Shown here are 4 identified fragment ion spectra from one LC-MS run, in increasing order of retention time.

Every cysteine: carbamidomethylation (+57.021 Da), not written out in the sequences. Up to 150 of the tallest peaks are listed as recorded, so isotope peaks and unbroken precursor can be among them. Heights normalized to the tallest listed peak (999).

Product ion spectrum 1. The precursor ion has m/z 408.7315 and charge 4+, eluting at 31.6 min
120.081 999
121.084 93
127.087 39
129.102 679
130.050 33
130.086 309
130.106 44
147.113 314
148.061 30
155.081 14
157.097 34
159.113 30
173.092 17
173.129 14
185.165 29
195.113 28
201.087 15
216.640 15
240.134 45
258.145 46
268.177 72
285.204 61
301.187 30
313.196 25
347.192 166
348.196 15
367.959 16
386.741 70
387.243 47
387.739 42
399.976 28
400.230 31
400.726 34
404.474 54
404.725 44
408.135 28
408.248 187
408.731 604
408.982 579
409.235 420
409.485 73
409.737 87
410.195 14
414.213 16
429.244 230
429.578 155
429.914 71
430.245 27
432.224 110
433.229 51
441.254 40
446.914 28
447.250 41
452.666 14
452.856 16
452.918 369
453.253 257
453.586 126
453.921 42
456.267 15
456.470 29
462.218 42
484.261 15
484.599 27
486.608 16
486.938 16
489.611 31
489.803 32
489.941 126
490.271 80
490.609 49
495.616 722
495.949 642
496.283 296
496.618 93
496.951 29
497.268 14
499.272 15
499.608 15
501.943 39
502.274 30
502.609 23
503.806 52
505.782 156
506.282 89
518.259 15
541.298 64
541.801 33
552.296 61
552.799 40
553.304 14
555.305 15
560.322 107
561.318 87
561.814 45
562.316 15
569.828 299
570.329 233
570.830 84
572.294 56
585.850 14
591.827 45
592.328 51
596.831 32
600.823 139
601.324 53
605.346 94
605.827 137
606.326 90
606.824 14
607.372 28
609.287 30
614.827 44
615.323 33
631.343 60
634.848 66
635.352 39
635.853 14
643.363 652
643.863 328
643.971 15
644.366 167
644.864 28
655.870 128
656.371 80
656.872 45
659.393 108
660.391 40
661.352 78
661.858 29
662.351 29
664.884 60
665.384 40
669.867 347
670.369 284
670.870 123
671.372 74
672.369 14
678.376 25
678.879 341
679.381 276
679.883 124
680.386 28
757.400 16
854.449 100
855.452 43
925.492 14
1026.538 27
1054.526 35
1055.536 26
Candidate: FKRPPQRLFDAEK
Reliability: confident
Other possibilities: none
Formula: C75H118N22O19
Organism: Homo sapiens
Neutral mass: 1630.897 Da
Order not shown by the fragments: K2-R3, P5-L8
Peak annotations: 120.081 F immonium, 121.084 F immonium 13C, 129.102 y1-H2O, 130.086 y1-NH3, 130.106 y1-H2O 13C, 147.113 y1, 173.092 internal AE-CO, 195.113 internal PP, 201.087 internal AE, 216.640 b3++, 258.145 y2-H2O, 285.204 internal KR, 347.192 y3, 348.196 y3 13C, 404.474 parent-NH3++++, 404.725 parent-NH3++++ 13C, 408.731 parent++++, 408.982 parent++++ 13C, 409.235 parent++++ 13C2, 409.485 parent++++ 13C3, 429.244 b10+++, 429.578 b10+++ 13C, 429.914 b10+++ 13C2, 430.245 b10+++ 13C3, 452.918 b11+++, 453.253 b11+++ 13C, 453.586 b11+++ 13C2, 453.921 b11+++ 13C3, 462.218 y4, 495.616 y12+++, 495.949 y12+++ 13C, 496.283 y12+++ 13C2, 496.618 y12+++ 13C3, 552.296 y9++, 552.799 y9++ 13C, 553.304 y9++ 13C2, 585.850 b9++, 600.823 y10++, 601.324 y10++ 13C, 609.287 y5, 634.848 b10-NH3++, 635.352 b10-NH3++ 13C, 635.853 b10-NH3++ 13C2, 643.363 b10++, 643.863 b10++ 13C, 644.366 b10++ 13C2, 644.864 b10++ 13C3, 678.879 b11++, 679.381 b11++ 13C, 679.883 b11++ 13C2, 680.386 b11++ 13C3, 757.400 internal PQRLFD

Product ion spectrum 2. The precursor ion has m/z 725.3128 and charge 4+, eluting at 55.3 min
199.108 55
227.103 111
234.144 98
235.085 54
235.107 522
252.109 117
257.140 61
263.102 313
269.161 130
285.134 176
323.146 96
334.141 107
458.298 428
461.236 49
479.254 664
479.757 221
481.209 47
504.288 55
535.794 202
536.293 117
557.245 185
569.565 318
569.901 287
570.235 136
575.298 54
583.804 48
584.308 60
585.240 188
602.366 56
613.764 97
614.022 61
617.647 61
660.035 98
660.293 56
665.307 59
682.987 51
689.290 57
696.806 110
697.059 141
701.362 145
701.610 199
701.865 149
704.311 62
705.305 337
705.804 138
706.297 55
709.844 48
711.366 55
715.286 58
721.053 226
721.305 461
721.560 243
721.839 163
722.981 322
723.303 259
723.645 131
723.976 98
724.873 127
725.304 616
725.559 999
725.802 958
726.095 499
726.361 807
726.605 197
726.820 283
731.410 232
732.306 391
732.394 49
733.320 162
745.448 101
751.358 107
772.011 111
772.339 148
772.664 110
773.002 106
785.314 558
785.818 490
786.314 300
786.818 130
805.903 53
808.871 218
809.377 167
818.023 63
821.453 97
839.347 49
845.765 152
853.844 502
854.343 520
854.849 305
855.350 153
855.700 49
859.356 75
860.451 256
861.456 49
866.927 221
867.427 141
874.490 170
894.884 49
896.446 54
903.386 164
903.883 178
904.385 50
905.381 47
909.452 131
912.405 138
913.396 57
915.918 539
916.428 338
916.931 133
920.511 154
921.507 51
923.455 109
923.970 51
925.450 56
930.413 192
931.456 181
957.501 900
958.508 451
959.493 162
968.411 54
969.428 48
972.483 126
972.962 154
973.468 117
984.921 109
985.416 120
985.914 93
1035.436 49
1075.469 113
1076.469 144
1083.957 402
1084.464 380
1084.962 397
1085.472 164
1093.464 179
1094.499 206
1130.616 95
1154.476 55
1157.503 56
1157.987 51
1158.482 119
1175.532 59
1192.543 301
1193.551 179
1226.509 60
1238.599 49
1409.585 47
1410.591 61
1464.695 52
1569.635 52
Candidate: DFANHFPTYVHCSFCRYNTSCSK
Reliability: confident
Other possibilities: none
Formula: C126H176N36O38S3
Organism: Homo sapiens
Neutral mass: 2897.222 Da
Order not shown by the fragments: D1-F2, N4-H5, S13-R16, Y17-T19, S20-C21, S22-K23
Peak annotations: 234.144 y2, 235.107 a2, 263.102 b2, 323.146 internal ANH, 334.141 b3, 481.209 y4, 557.245 a5, 569.565 y13+++, 569.901 y13+++ 13C, 570.235 y13+++ 13C2, 585.240 b5, 665.307 b11++, 704.311 a6, 705.305 y11++, 705.804 y11++ 13C, 715.286 b6-NH3, 721.053 parent-NH3++++, 721.305 parent-NH3++++ 13C, 721.560 parent-NH3++++ 13C2, 722.981 y17+++, 732.306 b6, 772.011 y18+++, 772.339 y18+++ 13C, 785.314 y12++, 785.818 y12++ 13C, 786.314 y12++ 13C2, 786.818 y12++ 13C3, 853.844 y13++, 854.343 y13++ 13C, 854.849 y13++ 13C2, 855.350 y13++ 13C3, 855.700 y20+++, 859.356 y7, 894.884 y14-NH3++, 903.386 y14++, 903.883 y14++ 13C, 904.385 y14++ 13C2, 912.405 b8-H2O, 913.396 b8-NH3, 930.413 b8, 984.921 y15++, 985.416 y15++ 13C, 985.914 y15++ 13C2, 1035.436 y16++, 1075.469 b9-H2O, 1076.469 b9-NH3, 1083.957 y17++, 1084.464 y17++ 13C, 1084.962 y17++ 13C2, 1085.472 y17++ 13C3, 1093.464 b9, 1157.503 y18++, 1158.482 y9-NH3, 1175.532 b10-NH3, 1192.543 b10, 1193.551 b10 13C, 1409.585 y11, 1410.591 y11 13C, 1569.635 y12

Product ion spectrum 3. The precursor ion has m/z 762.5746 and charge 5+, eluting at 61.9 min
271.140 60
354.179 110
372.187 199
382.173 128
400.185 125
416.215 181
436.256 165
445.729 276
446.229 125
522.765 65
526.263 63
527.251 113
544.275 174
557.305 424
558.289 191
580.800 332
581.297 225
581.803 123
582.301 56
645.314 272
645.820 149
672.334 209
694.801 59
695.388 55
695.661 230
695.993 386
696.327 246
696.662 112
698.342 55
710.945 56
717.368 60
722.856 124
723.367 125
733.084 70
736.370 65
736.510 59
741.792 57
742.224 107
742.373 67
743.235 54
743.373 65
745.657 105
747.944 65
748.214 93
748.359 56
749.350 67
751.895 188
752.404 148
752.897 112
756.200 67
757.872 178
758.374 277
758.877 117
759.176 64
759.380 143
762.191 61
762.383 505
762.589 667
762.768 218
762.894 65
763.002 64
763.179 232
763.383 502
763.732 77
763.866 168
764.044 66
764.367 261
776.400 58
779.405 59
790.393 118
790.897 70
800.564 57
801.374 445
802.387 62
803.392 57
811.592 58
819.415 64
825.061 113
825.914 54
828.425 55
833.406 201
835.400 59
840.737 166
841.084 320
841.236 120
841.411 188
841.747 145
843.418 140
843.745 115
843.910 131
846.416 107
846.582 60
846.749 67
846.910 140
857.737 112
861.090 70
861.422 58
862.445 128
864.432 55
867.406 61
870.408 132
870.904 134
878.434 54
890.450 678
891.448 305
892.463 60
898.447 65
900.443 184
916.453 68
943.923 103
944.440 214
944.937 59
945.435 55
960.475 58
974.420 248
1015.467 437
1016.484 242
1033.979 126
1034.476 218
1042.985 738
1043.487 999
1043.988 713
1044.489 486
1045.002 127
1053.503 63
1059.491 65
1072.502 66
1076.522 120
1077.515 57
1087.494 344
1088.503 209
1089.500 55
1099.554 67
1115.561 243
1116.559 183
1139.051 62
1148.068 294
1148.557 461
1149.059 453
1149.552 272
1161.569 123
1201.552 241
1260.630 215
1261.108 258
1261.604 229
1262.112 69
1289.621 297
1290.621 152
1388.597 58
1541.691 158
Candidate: GGVGEPGPREGPAQPGAPLPTFCWEQIRAHDQPGDK
Reliability: fairly confident
Other possibilities: none
Formula: C166H250N50O52S
Organism: Homo sapiens
Neutral mass: 3807.837 Da
Order not shown by the fragments: G1-G4, P6-P8, R9-A13, P15-A17, P18-L19, P20-T21, W24-R28, A29-D31, P33-K36
Peak annotations: 271.140 b4, 354.179 internal GPAQ, 372.187 a5, 382.173 b5-H2O, 400.185 b5, 416.215 y4, 436.256 internal PGAPL, 526.263 y5-H2O, 527.251 y13+++, 544.275 y5, 645.314 b14++, 645.820 b14++ 13C, 695.661 y17+++, 695.993 y17+++ 13C, 696.327 y17+++ 13C2, 696.662 y17+++ 13C3, 749.350 b17-NH3++, 757.872 b17++, 758.374 b17++ 13C, 758.877 b17++ 13C2, 759.176 parent-NH3^5, 759.380 parent-NH3^5 13C, 790.393 y13++, 790.897 y13++ 13C, 840.737 y22+++, 867.406 y8, 870.408 y14++, 870.904 y14++ 13C, 943.923 y15++, 1033.979 y17-H2O++, 1034.476 y17-NH3++, 1042.985 y17++, 1043.487 y17++ 13C, 1043.988 y17++ 13C2, 1044.489 y17++ 13C3, 1053.503 y28+++, 1072.502 b12-H2O, 1115.561 b23++, 1139.051 y19-H2O++, 1148.068 y19++, 1161.569 b13, 1260.630 y22++, 1289.621 b14, 1290.621 b14 13C

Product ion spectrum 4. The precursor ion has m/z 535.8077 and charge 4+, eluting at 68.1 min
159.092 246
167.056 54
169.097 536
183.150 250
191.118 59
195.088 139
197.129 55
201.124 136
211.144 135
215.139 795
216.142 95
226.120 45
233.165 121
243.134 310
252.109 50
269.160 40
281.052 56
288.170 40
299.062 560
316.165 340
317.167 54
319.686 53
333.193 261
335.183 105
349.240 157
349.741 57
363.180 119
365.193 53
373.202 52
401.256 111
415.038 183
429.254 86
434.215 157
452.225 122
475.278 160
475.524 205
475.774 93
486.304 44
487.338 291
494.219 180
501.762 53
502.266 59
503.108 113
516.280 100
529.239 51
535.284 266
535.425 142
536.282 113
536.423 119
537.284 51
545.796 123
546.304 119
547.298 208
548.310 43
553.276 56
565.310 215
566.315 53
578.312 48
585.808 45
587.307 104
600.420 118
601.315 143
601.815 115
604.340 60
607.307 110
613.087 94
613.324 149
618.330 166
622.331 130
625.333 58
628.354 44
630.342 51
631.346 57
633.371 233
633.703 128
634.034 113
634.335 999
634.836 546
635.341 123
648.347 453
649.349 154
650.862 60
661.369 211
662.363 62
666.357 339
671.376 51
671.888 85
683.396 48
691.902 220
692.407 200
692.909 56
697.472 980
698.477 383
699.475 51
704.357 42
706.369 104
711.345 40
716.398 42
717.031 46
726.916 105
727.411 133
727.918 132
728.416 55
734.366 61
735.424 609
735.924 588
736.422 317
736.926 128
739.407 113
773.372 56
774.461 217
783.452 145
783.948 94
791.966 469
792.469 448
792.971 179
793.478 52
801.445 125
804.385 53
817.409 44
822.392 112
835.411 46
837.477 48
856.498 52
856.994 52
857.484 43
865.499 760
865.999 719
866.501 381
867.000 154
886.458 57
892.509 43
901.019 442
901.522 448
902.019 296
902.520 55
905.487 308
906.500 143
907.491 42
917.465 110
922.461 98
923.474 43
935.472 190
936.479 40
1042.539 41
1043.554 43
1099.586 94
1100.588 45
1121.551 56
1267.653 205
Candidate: LEPAFLSGLRCAQPLIRAK
Reliability: confident
Other possibilities: none
Formula: C96H162N28O25S
Organism: Homo sapiens
Neutral mass: 2139.202 Da
Order not shown by the fragments: L1-E2, G8-Q13, I16-K19
Peak annotations: 201.124 y2-NH3, 215.139 a2, 216.142 a2 13C, 233.165 y6+++, 243.134 b2, 316.165 internal PAF, 317.167 internal PAF 13C, 349.240 y6++, 349.741 y6++ 13C, 475.278 y17++++, 475.524 y17++++ 13C, 475.774 y17++++ 13C2, 487.338 y4, 516.280 internal PAFLS, 600.420 y5, 633.371 y17+++, 633.703 y17+++ 13C, 634.034 y17+++ 13C2, 671.376 b6, 683.396 y12-NH3++, 691.902 y12++, 692.407 y12++ 13C, 692.909 y12++ 13C2, 697.472 y6, 698.477 y6 13C, 699.475 y6 13C2, 726.916 y13-NH3++, 735.424 y13++, 735.924 y13++ 13C, 736.422 y13++ 13C2, 736.926 y13++ 13C3, 783.452 y14-NH3++, 783.948 y14-NH3++ 13C, 791.966 y14++, 792.469 y14++ 13C, 792.971 y14++ 13C2, 793.478 y14++ 13C3, 856.498 y15-H2O++, 856.994 y15-H2O++ 13C, 865.499 y15++, 865.999 y15++ 13C, 866.501 y15++ 13C2, 867.000 y15++ 13C3, 892.509 y16-NH3++, 901.019 y16++, 901.522 y16++ 13C, 902.019 y16++ 13C2, 902.520 y16++ 13C3

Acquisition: Sample: Homo sapiens. The study identifies SUMO-2 target proteins whose SUMOylation changes under replication stress in human cells. U2OS cells expressing His10-SUMO-2 were treated with hydroxyurea for 0, 2 or 24 hours, with parental U2OS cells as purification control, in five biological replicates; a site-specific approach mapped SUMO-2 acceptor lysines. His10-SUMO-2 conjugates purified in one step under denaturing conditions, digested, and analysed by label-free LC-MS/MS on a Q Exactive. Recorded for this sample: strain: U2OS; treatment: untreated; time: 0 h; extract: His10-SUMO-2 conjugate purification (denaturing). For digestion, trypsin was used. The technique used to fragment the peptides was HCD.